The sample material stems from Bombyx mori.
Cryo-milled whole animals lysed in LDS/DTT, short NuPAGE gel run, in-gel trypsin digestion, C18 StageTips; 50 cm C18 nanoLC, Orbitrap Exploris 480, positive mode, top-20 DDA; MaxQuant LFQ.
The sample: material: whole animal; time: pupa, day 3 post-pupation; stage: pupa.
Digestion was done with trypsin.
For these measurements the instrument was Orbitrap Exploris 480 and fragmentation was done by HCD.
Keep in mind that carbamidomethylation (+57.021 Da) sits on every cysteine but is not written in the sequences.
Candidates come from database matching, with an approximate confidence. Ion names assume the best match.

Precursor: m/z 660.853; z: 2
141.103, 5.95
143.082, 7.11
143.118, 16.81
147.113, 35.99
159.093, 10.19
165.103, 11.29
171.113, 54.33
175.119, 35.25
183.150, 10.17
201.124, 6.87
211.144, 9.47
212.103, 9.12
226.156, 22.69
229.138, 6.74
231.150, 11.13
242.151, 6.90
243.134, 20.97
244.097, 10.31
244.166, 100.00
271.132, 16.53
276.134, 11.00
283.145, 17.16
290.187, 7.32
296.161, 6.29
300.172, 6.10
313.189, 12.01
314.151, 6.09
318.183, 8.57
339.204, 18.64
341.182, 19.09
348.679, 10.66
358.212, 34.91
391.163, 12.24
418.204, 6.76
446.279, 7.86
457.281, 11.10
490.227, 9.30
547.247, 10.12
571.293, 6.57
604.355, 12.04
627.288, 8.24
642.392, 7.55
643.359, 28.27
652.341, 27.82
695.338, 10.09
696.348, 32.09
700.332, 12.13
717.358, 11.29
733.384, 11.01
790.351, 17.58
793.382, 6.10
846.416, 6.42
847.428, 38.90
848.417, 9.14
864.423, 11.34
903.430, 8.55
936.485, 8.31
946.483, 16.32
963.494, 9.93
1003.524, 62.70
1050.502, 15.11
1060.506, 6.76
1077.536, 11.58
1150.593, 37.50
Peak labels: y1 +K at 147.113, y2 +P at 244.166, y3 +N at 358.212, y4 +V at 457.281, y5 +F at 604.355, y6 +E at 733.384, y7 +N at 847.428, y9 +GV at 1003.524, y10 +F at 1150.593, b1 +[Acetyl]-K at 171.113, b2 +F at 318.183, b6 at 717.358, b7 +F at 864.423, b8 +V at 963.494, b9 +N at 1077.536, y2-H2O at 226.156, y3-NH3 at 341.182, b2-H2O at 300.172, b5-NH3 at 571.293, b6-NH3 at 700.332, b7-H2O at 846.416, b9-NH3 at 1060.506, a1 at 143.118, a2 at 290.187, prec-NH3²⁺ at 652.341, int NP at 212.103, int NEF at 391.163, int VNEF at 490.227
Peptide candidates:
* [Acetyl]-KFGVNEFVNPK, probability 0.90
PTMs: acetylation on the N-terminus; Monoisotopic mass: 1319.6874 Da; Share of listed intensity explained: 58%; Bond coverage: 9 of 10; Stretches of unproven order: G3-V4